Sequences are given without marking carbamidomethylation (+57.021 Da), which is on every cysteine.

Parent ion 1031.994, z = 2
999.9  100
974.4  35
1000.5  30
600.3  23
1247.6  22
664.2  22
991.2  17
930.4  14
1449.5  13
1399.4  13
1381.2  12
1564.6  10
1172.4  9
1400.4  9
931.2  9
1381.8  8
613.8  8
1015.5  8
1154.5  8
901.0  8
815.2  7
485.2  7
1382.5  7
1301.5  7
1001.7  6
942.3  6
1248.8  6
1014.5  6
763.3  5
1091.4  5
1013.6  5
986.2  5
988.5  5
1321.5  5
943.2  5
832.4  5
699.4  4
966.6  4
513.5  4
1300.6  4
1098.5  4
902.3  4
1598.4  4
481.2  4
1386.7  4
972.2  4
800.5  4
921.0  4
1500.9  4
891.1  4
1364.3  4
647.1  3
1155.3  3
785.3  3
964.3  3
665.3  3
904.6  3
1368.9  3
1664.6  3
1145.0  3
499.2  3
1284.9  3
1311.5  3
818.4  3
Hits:
- DFHVDEQTTVKVPMM[Oxidation]NR [55%]
- DFHVDEQTTVKVPM[Oxidation]MNR [45%]
The fragments leave the site open.
Taxon: Bos taurus
Explained peaks (first sequence): 481.2 -> b4-H2O, 499.2 -> b4, 613.8 -> b5, 647.1 -> y5-NH3, 664.2 -> y5, 665.3 -> y5 13C, 763.3 -> y6, 832.4 -> y14^2, 891.1 -> y7, 901.0 -> y15^2, 972.2 -> b8, 974.4 -> y16^2, 1091.4 -> y9, 1172.4 -> b10, 1300.6 -> b11, 1382.5 -> b12-NH3, 1399.4 -> b12, 1400.4 -> b12 13C, 1449.5 -> y12, 1564.6 -> y13

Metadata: The specimen is from Homo sapiens. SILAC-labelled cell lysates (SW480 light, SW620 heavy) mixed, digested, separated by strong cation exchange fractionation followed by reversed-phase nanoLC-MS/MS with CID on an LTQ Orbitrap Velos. Conditions of this sample: material: cultured cells; health: colorectal cancer; mixed cell lines: SW480 (non-metastatic) and SW620 (metastatic). Enzyme used for proteolysis: trypsin. Measurements were performed with LTQ Orbitrap Velos as the instrument. Low-resolution MS/MS; allow 0.5 m/z on fragment masses.